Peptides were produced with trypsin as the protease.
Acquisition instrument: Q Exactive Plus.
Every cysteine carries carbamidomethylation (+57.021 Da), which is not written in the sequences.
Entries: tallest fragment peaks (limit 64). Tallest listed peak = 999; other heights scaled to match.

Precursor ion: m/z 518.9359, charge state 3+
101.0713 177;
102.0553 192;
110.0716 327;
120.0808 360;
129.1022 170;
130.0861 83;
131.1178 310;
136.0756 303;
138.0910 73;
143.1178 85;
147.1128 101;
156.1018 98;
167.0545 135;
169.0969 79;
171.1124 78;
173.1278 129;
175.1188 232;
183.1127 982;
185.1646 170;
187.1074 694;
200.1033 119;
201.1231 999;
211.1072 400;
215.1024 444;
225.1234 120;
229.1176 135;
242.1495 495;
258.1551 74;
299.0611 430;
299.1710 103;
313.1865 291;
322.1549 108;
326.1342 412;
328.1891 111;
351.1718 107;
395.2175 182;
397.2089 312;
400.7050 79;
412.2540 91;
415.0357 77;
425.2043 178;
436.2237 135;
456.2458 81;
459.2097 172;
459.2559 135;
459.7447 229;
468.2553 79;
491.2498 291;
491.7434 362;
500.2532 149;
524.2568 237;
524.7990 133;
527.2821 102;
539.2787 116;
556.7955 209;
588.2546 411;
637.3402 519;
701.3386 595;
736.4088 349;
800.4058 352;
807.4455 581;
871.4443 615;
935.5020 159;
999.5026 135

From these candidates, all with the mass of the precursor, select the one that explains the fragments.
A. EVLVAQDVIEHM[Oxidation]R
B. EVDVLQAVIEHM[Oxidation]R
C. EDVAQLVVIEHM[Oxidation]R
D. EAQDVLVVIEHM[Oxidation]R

Answer: B
Matched b and y fragment ions: 9 for A, 14 for B, 8 for C and 8 for D.

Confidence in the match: 99%
Peak assignments: 175.1188 is y1, 322.1549 is y2, 459.2097 is y3, 588.2546 is y4, 701.3386 is y5, 351.1718 is y5^2, 800.4058 is y6, 400.7050 is y6^2, 871.4443 is y7, 436.2237 is y7^2, 999.5026 is y8, 500.2532 is y8^2, 556.7955 is y9^2, 229.1176 is b2, 258.1551 is y2-CH4SO, 524.2568 is y4-CH4SO, 637.3402 is y5-CH4SO, 736.4088 is y6-CH4SO, 807.4455 is y7-CH4SO, 935.5020 is y8-CH4SO, 468.2553 is y8-CH4SO^2, 491.2498 is y8-H2O^2, 491.7434 is y8-NH3^2, 524.7990 is y9-CH4SO^2, 211.1072 is b2-H2O, 326.1342 is b3-H2O, 425.2043 is b4-H2O, 102.0553 is a1, 201.1231 is a2, 143.1178 is internal-AV-CO, 171.1124 is internal-AV, 187.1074 is internal-VD-CO, 200.1033 is internal-QA, 215.1024 is internal-VD, 242.1495 is internal-LQ, 299.1710 is internal-QAV, 313.1865 is internal-LQA, 412.2540 is internal-VLQA, 456.2458 is internal-DVLQ, 101.0713 is Imm-Q, 110.0716 is Imm-H